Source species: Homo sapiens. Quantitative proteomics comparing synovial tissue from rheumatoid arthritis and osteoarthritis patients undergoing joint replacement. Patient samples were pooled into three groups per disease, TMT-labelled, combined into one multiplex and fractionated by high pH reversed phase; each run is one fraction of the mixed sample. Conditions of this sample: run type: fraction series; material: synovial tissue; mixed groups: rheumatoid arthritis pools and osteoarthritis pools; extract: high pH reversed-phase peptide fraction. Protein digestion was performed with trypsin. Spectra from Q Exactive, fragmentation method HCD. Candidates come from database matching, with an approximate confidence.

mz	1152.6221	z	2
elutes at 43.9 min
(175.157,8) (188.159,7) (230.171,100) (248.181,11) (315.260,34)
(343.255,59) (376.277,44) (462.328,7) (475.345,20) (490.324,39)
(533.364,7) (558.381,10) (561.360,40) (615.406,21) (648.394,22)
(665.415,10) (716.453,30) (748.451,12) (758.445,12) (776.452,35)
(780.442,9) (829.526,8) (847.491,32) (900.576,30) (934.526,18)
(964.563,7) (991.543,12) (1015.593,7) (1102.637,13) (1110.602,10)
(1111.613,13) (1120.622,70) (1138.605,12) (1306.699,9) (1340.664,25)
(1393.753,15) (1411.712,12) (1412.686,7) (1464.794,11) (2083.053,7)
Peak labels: {"376.277": "y1 +K[TMT6plex]", "475.345": "y2 +V", "964.563": "y7", "343.255": "b1 +[TMT6plex]-I", "490.324": "b2 +F", "561.360": "b3 +A", "648.394": "b4 +S", "776.452": "b5 +Q", "847.491": "b6 +A", "934.526": "b7 +S", "991.543": "b8 +G", "1138.605": "b9 +F", "1340.664": "b11 +SD", "1411.712": "b12 +A", "558.381": "y3-CH4SO", "615.406": "y4-CH4SO", "716.453": "y5-CH4SO", "900.576": "y7-CH4SO", "1102.637": "y9-CH4SO", "1393.753": "y12-CH4SO", "1464.794": "y13-CH4SO", "758.445": "b5-H2O", "315.260": "a1", "462.328": "a2", "533.364": "a3", "748.451": "a5", "1120.622": "p-CH4SO++", "230.171": "tag ion"}
Candidate: [TMT6plex]-IFASQASGFSDALTGM[Oxidation]VK[TMT6plex]
Conf.: 0.99
Not ruled out: -
Theoretical neutral mass: 2303.2237 Da; Error: +2.6 ppm; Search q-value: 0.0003; From protein: Collagen alpha-1(XIV) chain (COL14A1, Q05707); Residues: 899-916; Organism: Homo sapiens; Precursor neutral mass: 2303.230 Da